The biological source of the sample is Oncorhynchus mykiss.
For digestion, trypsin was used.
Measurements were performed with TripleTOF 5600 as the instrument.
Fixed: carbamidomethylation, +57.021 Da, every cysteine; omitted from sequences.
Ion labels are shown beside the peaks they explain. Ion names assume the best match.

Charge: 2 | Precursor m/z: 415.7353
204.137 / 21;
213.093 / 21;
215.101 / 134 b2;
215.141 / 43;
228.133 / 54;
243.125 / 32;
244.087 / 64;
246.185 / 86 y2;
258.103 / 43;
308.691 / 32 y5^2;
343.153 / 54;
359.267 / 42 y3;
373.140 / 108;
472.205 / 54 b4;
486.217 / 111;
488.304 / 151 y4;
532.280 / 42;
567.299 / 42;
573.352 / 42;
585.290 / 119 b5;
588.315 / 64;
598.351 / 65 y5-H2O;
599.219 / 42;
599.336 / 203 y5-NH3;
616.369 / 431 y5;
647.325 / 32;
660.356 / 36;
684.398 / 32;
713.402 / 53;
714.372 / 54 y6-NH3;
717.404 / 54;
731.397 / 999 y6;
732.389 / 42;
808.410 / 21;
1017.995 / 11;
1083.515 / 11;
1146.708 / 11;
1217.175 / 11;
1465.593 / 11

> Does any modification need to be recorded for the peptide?
Negative.

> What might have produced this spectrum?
{"VDQEIVK": "almost certain"}

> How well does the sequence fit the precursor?
Expected m/z 415.7345; deviation +1.8 ppm.

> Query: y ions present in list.
y2, y3, y4, y5 and y6.

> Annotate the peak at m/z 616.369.
The signal at m/z 616.369 corresponds to y5, namely the last 5 residues (QEIVK), charge 1+.